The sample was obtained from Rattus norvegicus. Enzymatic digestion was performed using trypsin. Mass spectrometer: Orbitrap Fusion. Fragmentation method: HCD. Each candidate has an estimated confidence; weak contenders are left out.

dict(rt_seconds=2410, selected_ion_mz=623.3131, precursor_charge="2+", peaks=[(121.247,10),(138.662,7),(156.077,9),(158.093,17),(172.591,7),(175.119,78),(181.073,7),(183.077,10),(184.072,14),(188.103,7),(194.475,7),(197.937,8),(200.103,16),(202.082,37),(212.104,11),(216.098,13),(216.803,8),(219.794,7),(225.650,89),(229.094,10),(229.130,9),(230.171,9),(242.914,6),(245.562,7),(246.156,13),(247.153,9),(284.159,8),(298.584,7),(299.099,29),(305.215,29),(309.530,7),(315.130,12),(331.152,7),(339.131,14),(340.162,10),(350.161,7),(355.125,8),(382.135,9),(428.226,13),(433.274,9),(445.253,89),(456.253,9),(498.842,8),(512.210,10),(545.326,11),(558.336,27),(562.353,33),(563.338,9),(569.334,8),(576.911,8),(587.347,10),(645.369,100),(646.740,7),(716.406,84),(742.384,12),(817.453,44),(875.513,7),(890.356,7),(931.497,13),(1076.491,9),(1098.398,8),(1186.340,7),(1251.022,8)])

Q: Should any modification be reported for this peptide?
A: Yes. Modification list: acetylation on the N-terminus.

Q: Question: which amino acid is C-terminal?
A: It is arginine (R).

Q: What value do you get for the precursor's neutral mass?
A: Applying (m/z − 1.00728) × 2 yields 1244.612 Da.

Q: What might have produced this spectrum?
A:
#1 [Acetyl]-ASNNTASIAQAR (99%)

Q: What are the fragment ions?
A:
y6 645.369
y4 445.253
y7 716.406
y1 175.119
y8 817.453
internal SN 202.082
y5 558.336
y1-NH3 158.093
internal AQ 200.103
internal SN-H2O 184.072
y9 931.497
internal NT 216.098
y4-NH3 428.226
y2 246.156
b3 315.130
b2-H2O 183.077
b5-H2O 512.210
internal NN 229.094
y2-NH3 229.130
internal NT-CO 188.103

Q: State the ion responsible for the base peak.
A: m/z 645.369 represents y6, namely the last 6 residues (SIAQAR), charge 1+.

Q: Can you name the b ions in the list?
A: b3.